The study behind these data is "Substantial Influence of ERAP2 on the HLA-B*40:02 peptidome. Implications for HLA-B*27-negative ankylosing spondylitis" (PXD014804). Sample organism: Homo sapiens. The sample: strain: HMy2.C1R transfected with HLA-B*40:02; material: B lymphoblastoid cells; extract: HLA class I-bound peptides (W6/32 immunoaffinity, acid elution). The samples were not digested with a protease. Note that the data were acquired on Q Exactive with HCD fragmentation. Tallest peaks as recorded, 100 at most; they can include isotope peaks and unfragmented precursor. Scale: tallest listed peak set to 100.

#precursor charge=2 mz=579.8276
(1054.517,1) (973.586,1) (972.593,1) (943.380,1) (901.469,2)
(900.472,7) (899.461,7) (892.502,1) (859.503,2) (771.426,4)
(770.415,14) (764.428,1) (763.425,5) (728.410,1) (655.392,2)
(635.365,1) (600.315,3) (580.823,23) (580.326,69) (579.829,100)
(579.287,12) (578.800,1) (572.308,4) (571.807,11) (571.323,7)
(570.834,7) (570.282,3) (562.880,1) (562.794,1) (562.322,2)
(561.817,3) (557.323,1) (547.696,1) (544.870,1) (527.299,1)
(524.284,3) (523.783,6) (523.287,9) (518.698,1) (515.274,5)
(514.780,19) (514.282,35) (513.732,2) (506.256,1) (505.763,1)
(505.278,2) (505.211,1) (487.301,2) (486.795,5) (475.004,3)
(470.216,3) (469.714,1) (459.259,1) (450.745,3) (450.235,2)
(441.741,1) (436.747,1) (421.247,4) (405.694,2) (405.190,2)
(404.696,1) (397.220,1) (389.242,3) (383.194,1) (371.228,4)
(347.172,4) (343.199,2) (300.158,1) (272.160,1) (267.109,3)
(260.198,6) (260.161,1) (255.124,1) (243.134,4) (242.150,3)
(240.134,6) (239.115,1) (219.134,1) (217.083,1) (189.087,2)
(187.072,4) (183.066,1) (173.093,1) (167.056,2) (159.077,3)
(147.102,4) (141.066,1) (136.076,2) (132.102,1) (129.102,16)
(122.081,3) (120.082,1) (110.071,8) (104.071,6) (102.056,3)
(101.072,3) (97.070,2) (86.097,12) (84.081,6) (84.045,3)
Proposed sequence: GEIARKDEKL, probability 99%
Mass error: +0.2 ppm
Backbone bonds with an ion: 7 of 9
Species: Homo sapiens
Neutral mass: 1157.641 Da
Residues the ladder does not order: G1-E2, A4-R5
Fragment assignments: 132.102 (y1 +L), 260.198 (y2 +K), 389.242 (y3 +E), 859.503 (y7), 972.593 (y8 +I), 486.795 (y8++), 187.072 (b2 +GE), 300.158 (b3 +I), 527.299 (b5 +AR), 655.392 (b6 +K), 770.415 (b7 +D), 899.461 (b8 +E), 450.235 (b8++), 514.282 (b9++ +K), 371.228 (y3-H2O), 421.247 (y7-H2O++), 505.278 (b9-H2O++), 505.763 (b9-NH3++), 159.077 (a2), 272.160 (a3), 571.323 (parent-NH3++), 579.829 (parent++), 84.045 (immonium E-H2O), 84.081 (immonium K-NH3), 86.097 (immonium L/I), 102.056 (immonium E), 487.301 (y8++ 13C), 514.780 (b9++ 13C), 580.326 (parent++ 13C), 580.823 (parent++ 13C2), 900.472 (b8 13C), 901.469 (b8 13C2)